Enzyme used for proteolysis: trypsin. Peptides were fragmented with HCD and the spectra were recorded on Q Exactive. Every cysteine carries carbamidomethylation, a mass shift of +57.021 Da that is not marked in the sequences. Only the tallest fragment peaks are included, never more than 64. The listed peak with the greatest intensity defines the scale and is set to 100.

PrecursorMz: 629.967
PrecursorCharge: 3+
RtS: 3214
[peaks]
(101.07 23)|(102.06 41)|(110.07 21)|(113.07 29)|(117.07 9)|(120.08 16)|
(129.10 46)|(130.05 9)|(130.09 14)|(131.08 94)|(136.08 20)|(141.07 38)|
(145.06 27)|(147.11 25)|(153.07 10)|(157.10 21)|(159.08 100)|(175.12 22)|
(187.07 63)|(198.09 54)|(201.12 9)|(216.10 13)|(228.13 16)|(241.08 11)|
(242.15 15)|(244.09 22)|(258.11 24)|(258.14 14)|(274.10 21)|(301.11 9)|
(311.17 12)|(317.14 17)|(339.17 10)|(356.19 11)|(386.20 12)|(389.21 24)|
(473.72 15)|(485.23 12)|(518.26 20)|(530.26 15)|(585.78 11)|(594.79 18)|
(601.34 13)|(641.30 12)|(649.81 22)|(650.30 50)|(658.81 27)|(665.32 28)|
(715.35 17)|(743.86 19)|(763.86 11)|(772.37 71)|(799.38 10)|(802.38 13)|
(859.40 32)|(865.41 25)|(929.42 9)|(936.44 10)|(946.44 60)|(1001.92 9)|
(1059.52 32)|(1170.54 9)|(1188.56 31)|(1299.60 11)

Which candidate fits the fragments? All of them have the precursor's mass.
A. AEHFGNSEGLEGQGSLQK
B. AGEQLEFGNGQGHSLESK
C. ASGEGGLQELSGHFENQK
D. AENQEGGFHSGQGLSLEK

ASGEGGLQELSGHFENQK, choice C.

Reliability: firm, 99%
What each peak is: 101.07 is imm. Q; 102.06 is imm. E; 110.07 is imm. H; 117.07 is internal SG-CO; 120.08 is imm. F; 129.10 is y1-H2O; 130.09 is y1-NH3; 131.08 is a2; 141.07 is b2-H2O; 145.06 is internal SG; 147.11 is y1; 159.08 is b2; 187.07 is internal GE; 198.09 is b3-H2O; 201.12 is internal LS; 216.10 is b3; 228.13 is internal GGL; 242.15 is internal LQ; 244.09 is internal EN; 258.11 is internal QE; 258.14 is y2-NH3; 274.10 is internal SGE; 301.11 is internal GEGG; 356.19 is internal GGLQ; 389.21 is y3; 473.72 is y8^2; 518.26 is y4; 530.26 is y9^2; 585.78 is y10-H2O^2; 594.79 is y10^2; 649.81 is y11-H2O^2; 650.30 is y11-NH3^2; 658.81 is y11^2; 665.32 is y5; 715.35 is y12^2; 743.86 is y13^2; 763.86 is y14-NH3^2; 772.37 is y14^2; 802.38 is y6; 859.40 is y7; 865.41 is y16^2; 929.42 is y8-NH3; 946.44 is y8; 1059.52 is y9; 1170.54 is y10-H2O; 1188.56 is y10; 1299.60 is y11-NH3